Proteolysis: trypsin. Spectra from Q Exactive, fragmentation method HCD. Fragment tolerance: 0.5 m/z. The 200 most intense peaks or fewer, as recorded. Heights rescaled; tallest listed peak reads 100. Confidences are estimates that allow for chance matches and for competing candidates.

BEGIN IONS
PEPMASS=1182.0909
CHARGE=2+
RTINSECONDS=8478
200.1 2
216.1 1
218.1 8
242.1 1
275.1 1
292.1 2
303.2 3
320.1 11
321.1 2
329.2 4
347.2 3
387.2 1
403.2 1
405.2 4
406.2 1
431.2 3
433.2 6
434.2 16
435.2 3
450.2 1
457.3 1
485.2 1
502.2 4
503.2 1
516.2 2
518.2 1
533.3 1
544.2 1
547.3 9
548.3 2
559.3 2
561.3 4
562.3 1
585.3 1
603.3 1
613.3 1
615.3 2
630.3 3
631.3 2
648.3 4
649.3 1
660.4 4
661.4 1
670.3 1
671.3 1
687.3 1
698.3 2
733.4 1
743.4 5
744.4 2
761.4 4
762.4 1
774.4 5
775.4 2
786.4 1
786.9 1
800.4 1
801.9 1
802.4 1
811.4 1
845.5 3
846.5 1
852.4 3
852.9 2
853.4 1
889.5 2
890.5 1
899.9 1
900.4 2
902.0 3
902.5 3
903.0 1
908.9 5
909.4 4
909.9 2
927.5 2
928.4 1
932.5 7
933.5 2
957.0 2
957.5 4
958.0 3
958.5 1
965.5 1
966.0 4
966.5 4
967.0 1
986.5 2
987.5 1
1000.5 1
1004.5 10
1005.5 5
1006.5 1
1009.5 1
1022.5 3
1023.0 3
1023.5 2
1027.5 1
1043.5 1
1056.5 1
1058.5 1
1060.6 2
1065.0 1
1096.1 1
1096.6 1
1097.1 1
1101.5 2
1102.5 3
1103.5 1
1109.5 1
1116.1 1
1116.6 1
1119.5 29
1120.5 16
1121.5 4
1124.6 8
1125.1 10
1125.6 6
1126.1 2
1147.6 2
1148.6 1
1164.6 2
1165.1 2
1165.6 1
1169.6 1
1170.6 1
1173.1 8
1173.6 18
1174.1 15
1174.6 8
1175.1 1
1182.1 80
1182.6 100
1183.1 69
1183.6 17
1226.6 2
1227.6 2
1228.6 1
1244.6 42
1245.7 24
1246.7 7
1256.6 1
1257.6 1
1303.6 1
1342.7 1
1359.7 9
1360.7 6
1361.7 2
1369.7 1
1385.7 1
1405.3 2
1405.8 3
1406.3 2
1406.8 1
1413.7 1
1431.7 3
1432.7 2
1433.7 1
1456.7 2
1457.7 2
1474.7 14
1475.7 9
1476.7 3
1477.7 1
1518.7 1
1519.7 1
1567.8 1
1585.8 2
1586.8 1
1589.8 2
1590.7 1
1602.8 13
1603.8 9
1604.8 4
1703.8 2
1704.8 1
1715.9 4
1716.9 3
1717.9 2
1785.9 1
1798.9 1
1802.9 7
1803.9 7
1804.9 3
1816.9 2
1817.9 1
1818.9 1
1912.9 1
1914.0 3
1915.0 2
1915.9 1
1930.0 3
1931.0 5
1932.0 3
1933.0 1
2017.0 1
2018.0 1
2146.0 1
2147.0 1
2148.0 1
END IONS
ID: DELADEITNSASGKSALLDEKR as its M+1 isotope
Confidence: tentative, 40%
Annotated peaks: y2 at 303.2, y4 at 547.3, y5 at 660.4, y10 at 1116.6, y21++ at 1124.6, b5 at 544.2, b7 at 786.4, b13 at 1303.6, b14 at 1431.7, b15 at 1518.7, b16 at 1589.8, b19 at 1931.0, b19++ at 966.0, y12-H2O at 1256.6, y14-H2O at 1457.7, b14-H2O at 1413.7, b18-NH3 at 1798.9, b19-H2O at 1912.9, b19-NH3 at 1914.0, a5 at 516.2, a10 at 1060.6, y4 13C at 548.3, y5 13C at 661.4, y12-H2O 13C at 1257.6, b14 13C at 1432.7, b15 13C at 1519.7, b16 13C at 1590.7, b19-NH3 13C at 1915.0, b19 13C at 1932.0